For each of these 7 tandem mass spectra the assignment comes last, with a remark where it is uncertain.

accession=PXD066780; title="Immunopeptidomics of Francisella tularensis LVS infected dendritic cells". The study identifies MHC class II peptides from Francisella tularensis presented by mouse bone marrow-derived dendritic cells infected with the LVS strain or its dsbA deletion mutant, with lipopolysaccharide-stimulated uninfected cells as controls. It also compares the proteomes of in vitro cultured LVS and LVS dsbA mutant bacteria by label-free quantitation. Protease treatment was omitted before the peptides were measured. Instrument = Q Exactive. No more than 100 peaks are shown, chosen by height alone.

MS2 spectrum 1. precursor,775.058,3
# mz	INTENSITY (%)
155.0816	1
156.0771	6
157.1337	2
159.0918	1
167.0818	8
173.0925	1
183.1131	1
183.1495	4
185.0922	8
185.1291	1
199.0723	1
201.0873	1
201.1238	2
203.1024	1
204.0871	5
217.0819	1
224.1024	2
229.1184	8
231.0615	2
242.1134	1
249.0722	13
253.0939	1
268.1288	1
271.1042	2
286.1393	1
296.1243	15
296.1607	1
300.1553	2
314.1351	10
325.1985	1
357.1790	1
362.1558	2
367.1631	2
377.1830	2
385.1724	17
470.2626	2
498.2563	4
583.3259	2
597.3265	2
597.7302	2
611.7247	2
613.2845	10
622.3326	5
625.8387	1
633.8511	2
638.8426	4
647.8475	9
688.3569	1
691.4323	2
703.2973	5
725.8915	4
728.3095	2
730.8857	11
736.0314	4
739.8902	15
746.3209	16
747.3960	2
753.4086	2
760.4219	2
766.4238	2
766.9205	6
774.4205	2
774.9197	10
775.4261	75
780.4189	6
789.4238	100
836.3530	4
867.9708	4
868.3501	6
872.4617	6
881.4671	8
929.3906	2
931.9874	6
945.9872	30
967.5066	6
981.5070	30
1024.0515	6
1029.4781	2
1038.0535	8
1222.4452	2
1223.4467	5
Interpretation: PARAPETRSQVTPSVPSEALDD [probable]
Labelled peaks: 789.4238 [b15(2+)]; 945.9872 [b18(2+)]; 981.5070 [b19(2+)]; 385.1724 [int(PSEA)]; 746.3209 [y7]; 739.8902 [b14(2+)]; 296.1243 [int(PSE-18)]; 249.0722 [y2]; 730.8857 [b14-18(2+)]; 613.2845 [int(PSEALD)]; 314.1351 [int(PSE)]; 647.8475 [b12(2+)]; 229.1184 [int(LD)]; 185.0922 [int(PS)]; 167.0818 [int(PS-18)]; 1038.0535 [b20(2+)]; 881.4671 [b17(2+)]; 872.4617 [b17-18(2+)]; 780.4189 [b15-18(2+)]; 622.3326 [b6]; 638.8426 [b12-18(2+)]; 498.2563 [int(PSEAL)]; 231.0615 [y2-18]; 728.3095 [y7-18]; 201.1238 [int(VT)]; 597.3265 [b11(2+)]; 300.1553 [int(ALD)]; 1029.4781 [y10]; 157.1337 [int(AL-28)]; 362.1558 [y3]; 268.1288 [int(TPS-18)]; 325.1985 [b3]; 286.1393 [int(TPS)]; 185.1291 [int(AL)]; 217.0819 [int(SE)]; 201.0873 [int(EA)]; 183.1131 [int(VT-18)]; 199.0723 [int(SE-18)]; 173.0925 [int(EA-28)]

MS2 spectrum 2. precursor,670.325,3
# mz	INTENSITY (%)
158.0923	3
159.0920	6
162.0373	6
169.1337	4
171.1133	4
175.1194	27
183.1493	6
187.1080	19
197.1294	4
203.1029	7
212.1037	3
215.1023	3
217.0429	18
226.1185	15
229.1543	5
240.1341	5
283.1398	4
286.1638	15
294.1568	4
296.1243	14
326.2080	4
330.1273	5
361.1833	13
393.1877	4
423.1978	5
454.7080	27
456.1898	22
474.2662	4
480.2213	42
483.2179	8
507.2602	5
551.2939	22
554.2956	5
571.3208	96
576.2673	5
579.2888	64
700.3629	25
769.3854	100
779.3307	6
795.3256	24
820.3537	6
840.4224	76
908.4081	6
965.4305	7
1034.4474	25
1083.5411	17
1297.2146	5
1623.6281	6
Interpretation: unknown

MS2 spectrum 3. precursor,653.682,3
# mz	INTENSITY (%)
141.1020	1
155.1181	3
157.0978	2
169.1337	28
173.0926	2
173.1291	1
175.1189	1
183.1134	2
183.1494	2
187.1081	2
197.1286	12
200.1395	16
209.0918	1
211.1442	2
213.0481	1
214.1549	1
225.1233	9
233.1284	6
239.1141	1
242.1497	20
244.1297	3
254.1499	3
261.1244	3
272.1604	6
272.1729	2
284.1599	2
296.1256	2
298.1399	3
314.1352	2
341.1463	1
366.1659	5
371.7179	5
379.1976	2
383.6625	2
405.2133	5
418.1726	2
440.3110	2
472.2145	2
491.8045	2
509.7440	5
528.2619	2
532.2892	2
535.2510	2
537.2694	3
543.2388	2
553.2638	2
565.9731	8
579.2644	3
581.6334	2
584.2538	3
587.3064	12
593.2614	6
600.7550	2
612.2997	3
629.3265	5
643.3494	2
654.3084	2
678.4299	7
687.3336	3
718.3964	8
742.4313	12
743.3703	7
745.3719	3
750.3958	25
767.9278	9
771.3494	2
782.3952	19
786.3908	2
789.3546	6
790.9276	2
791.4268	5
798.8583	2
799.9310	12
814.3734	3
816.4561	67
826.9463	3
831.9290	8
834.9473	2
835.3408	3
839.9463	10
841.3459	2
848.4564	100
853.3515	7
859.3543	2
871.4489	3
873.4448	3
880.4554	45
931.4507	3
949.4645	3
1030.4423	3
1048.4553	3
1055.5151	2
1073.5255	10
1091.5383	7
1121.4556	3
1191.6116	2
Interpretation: unknown

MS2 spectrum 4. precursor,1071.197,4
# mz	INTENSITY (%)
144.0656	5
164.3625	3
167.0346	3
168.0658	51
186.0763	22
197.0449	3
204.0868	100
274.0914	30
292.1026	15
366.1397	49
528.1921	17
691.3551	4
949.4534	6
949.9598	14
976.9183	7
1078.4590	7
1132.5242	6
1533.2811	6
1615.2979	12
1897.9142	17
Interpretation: no confident match

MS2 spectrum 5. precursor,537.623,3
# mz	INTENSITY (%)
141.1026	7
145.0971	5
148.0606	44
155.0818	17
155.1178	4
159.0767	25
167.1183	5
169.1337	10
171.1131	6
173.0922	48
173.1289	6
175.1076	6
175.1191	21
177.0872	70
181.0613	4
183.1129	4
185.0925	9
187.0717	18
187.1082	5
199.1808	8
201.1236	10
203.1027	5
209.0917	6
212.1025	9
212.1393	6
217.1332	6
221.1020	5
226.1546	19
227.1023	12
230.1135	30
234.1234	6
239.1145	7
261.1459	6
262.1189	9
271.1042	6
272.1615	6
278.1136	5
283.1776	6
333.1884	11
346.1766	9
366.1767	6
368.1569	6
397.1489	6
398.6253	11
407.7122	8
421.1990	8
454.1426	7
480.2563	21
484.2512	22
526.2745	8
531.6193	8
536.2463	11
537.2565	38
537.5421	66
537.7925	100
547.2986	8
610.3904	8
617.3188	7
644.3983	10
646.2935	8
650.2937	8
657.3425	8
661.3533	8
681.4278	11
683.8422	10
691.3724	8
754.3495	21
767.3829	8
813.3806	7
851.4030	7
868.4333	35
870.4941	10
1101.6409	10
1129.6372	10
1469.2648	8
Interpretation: no confident match

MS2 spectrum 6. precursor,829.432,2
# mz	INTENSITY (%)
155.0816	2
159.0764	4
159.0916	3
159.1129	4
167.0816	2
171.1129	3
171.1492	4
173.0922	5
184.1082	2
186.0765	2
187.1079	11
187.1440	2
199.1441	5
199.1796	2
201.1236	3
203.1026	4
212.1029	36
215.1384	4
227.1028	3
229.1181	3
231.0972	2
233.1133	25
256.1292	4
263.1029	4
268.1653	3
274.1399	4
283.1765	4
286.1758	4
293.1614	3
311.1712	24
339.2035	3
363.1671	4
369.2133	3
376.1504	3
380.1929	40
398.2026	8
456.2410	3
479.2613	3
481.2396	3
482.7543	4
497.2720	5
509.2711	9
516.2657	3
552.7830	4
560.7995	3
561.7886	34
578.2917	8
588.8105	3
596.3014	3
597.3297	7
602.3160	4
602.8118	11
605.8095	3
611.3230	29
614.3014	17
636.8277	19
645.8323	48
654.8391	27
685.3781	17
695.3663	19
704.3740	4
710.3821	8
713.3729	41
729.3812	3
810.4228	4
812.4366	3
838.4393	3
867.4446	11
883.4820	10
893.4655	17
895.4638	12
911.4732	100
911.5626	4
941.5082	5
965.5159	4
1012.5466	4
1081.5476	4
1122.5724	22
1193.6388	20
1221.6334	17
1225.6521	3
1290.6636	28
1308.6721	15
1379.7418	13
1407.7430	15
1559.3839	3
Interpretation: no peptide assigned

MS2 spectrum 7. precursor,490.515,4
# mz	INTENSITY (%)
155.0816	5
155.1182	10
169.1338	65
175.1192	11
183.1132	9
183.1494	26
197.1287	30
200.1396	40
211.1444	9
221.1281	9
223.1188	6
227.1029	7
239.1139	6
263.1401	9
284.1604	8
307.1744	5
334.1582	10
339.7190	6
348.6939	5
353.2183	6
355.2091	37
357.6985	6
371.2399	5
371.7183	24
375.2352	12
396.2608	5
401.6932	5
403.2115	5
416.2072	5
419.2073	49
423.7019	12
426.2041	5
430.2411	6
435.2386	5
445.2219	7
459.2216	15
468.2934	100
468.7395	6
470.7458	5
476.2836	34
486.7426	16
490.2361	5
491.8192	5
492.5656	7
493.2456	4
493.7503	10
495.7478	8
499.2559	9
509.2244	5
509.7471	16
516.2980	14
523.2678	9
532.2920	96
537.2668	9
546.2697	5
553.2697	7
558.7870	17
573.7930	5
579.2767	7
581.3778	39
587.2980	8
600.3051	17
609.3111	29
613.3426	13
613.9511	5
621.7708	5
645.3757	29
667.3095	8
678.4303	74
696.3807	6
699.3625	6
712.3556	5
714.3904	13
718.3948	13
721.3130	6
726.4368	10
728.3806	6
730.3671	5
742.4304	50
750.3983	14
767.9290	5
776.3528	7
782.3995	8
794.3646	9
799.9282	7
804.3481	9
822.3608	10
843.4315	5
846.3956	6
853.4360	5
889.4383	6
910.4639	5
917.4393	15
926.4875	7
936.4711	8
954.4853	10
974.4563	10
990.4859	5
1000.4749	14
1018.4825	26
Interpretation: unidentified